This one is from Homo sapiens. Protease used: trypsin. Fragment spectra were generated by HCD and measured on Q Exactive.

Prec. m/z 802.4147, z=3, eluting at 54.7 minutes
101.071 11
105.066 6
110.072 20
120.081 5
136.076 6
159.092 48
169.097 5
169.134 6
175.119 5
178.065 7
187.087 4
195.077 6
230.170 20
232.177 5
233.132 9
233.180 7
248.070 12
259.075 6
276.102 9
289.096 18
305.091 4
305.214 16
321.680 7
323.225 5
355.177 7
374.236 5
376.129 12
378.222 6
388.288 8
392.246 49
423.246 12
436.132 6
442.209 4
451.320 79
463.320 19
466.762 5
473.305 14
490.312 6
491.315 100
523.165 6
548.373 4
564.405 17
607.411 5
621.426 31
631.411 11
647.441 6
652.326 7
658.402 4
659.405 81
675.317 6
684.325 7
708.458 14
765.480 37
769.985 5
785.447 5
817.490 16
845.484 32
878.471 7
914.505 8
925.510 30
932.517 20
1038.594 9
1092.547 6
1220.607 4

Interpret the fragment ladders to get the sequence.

The neutral mass of the precursor (m/z 802.4147, 3+) is 2404.222 Da.

y ions: C-terminus first, starting mass water plus a proton (19.018):
y1 451.320: +432.302 = K(+304.21)
y2 564.405: +113.085 = L/I
y3 621.426: +57.021 = G
y4 708.458: +87.032 = S
y5 765.480: +57.022 = G
y6 925.510: +160.030 = C(+57.02)
y7 1038.594: +113.084 = L/I
Remaining mass between the last y ion and MH+: 1366.64 = a gap, not read here

In the b series, reading runs from the N-terminus and begins at a proton (1.007):
b1 392.246: +391.239 = S with the terminal +304.21
b2 491.315: +99.069 = V
b4 659.405: +168.090 = a gap consistent with A + P
b5 845.484: +186.079 = W
b6 932.517: +87.033 = S
b7 1092.547: +160.030 = C(+57.02)
b8 1220.607: +128.060 = Q

Given the precursor mass, the b ion at 1220.607 and the y ion at 1038.594 break bonds that are 147.04 apart: M(+15.99)

These singly charged ions give only part of the sequence: (tmtpro)-SV<168.090>WSC(cam)QM(ox)LC(cam)GSGLK(tmtpro). Each L may be isoleucine.

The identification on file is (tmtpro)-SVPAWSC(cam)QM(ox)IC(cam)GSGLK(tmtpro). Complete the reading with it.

168.090 Da is PA, whose residues add up to 168.090.
Its calculated mass is 2404.220 Da, and the precursor gives 2404.222.

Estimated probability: 0.99
Ion assignments:
  451.320 y1
  564.405 y2
  621.426 y3
  708.458 y4
  765.480 y5
  925.510 y6
  1038.594 y7
  392.246 b1
  491.315 b2
  659.405 b4
  845.484 b5
  932.517 b6
  1092.547 b7
  1220.607 b8
  374.236 y5-H2O²⁺
  473.305 b2-H2O
  914.505 b6-H2O
  463.320 a2
  631.411 a4
  817.490 a5
  169.097 internal-PA
  248.070 internal-SC(cam)
  276.102 internal-QM(ox)
  289.096 internal-C(cam)Q
  305.091 internal-C(cam)GS
  355.177 internal-PAW
  376.129 internal-SC(cam)Q
  436.132 internal-C(cam)QM(ox)
  442.209 internal-PAWS
  523.165 internal-SC(cam)QM(ox)
  101.071 imm. Q
  159.092 imm. W
  305.214 intact tag